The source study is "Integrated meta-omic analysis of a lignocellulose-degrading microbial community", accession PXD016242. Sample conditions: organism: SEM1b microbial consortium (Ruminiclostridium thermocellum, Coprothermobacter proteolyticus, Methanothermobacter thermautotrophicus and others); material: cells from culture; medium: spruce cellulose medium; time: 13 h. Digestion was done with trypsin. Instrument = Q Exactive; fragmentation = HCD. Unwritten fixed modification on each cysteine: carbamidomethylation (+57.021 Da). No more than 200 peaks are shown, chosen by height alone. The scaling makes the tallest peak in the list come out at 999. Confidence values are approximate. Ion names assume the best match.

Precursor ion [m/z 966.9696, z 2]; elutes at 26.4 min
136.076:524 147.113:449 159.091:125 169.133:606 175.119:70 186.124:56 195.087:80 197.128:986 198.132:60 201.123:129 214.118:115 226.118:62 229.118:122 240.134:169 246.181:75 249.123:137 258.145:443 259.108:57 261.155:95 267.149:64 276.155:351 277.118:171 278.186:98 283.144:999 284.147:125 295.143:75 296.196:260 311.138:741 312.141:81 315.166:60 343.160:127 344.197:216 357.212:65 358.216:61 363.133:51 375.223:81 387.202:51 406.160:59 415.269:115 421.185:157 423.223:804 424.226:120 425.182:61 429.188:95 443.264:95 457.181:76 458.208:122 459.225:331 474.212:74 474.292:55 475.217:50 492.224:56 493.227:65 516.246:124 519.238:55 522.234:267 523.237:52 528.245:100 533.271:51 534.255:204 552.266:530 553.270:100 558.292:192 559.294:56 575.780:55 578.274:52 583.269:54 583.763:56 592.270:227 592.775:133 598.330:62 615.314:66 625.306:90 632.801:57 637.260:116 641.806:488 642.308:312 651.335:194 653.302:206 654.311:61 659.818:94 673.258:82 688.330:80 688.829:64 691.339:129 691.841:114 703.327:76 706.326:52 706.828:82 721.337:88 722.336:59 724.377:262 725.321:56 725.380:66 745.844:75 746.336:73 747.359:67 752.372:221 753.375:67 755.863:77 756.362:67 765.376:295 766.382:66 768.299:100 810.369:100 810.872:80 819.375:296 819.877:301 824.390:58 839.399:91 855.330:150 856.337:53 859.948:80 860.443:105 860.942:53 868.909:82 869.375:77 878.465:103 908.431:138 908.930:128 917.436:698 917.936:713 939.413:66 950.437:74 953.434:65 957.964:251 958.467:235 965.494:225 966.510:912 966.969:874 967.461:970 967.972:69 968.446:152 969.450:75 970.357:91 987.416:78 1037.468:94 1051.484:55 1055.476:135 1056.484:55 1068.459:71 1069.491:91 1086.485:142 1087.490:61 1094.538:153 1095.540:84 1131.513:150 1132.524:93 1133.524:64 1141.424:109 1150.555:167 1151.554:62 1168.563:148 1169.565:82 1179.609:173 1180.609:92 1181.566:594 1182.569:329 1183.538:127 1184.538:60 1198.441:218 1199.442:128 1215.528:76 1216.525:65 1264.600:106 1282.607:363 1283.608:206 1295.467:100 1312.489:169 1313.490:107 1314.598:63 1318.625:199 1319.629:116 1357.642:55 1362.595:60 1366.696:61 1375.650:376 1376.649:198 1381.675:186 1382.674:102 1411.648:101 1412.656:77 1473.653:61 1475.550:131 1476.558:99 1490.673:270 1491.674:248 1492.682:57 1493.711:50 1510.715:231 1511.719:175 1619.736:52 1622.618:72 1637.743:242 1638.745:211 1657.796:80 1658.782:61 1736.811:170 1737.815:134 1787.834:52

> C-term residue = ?
It is lysine (K).

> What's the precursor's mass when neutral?
Result 1931.925 Da; calc: (m/z − 1.00728) × 2.

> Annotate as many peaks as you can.
* 147.113 = y1 +K
* 276.155 = y2 +E
* 423.223 = y3 +F
* 552.266 = y4 +E
* 651.335 = y5 +V
* 765.376 = y6 +N
* 878.465 = y7 +I
* 1094.538 = y9 +ES
* 1181.566 = y10 +S
* 1318.625 = y11 +H
* 659.818 = y11²⁺
* 1375.650 = y12 +G
* 688.330 = y12²⁺
* 1490.673 = y13 +N(deam)
* 745.844 = y13²⁺
* 1637.743 = y14 +F
* 819.375 = y14²⁺
* 1736.811 = y15 +V
* 868.909 = y15²⁺
* 917.436 = y16²⁺ +P
* 197.128 = b2 +VP
* 296.196 = b3 +V
* 443.264 = b4 +F
* 558.292 = b5 +N(deam)
* 615.314 = b6 +G
* 752.372 = b7 +H
* 839.399 = b8 +S
* 1055.476 = b10 +ES
* 528.245 = b10²⁺
* 1168.563 = b11 +I
* 1282.607 = b12 +N
* 641.806 = b12²⁺
* 1381.675 = b13 +V
* 691.339 = b13²⁺
* 1510.715 = b14 +E
* 755.863 = b14²⁺
* 1657.796 = b15 +F
* 258.145 = y2-H2O
* 534.255 = y4-H2O
* 860.443 = y7-H2O
* 1357.642 = y12-H2O
* 1473.653 = y13-NH3
* 1619.736 = y14-H2O
* 810.369 = y14-H2O²⁺
* 908.431 = y16-H2O²⁺
* 278.186 = b3-H2O
* 950.437 = b9-H2O
* 1037.468 = b10-H2O
* 519.238 = b10-H2O²⁺
* 1150.555 = b11-H2O
* 575.780 = b11-H2O²⁺
* 1264.600 = b12-H2O
* 632.801 = b12-H2O²⁺
* 169.133 = a2
* 415.269 = a4
* 724.377 = a7
* 957.964 = prec-H2O²⁺
* 966.969 = prec²⁺
* 186.124 = internal-NV-CO
* 195.087 = internal-GH
* 201.123 = internal-SI
* 214.118 = internal-NV
* 229.118 = internal-VE
* 249.123 = internal-EF-CO
* 259.108 = internal-EF-H2O
* 277.118 = internal-EF
* 315.166 = internal-SIN
* 343.160 = internal-NVE
* 344.197 = internal-PVF
* 406.160 = internal-EFE
* 457.181 = internal-FN(deam)GH
* 459.225 = internal-PVFN(deam)
* 516.246 = internal-PVFN(deam)G
* 653.302 = internal-PVFN(deam)GH
* 198.132 = b2 iso1
* 424.226 = y3 iso1
* 553.270 = y4 iso1
* 559.294 = b5 iso1
* 642.308 = b12²⁺ iso1
* 654.311 = internal-PVFN(deam)GH iso1
* 688.829 = y12²⁺ iso1
* 691.841 = b13²⁺ iso1
* 725.380 = a7 iso1
* 753.375 = b7 iso1
* 756.362 = b14²⁺ iso1
* 766.382 = y6 iso1
* 810.872 = y14-H2O²⁺ iso1
* 819.877 = y14²⁺ iso1
* 908.930 = y16-H2O²⁺ iso1
* 917.936 = y16²⁺ iso1
* 958.467 = prec-H2O²⁺ iso1
* 1056.484 = b10 iso1
* 1095.540 = y9 iso1
* 1151.554 = b11-H2O iso1
* 1169.565 = b11 iso1
* 1182.569 = y10 iso1
* 1283.608 = b12 iso1
* 1319.629 = y11 iso1
* 1376.649 = y12 iso1
* 1382.674 = b13 iso1
* 1491.674 = y13 iso1
* 1492.682 = y13 iso2
* 1511.719 = b14 iso1
* 1638.745 = y14 iso1
* 1737.815 = y15 iso1

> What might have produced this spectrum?
VPVFN(deam)GHSESINVEFEK 99%

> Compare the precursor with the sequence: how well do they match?
Calculation gives m/z 966.9705, hence an error of -1.0 ppm.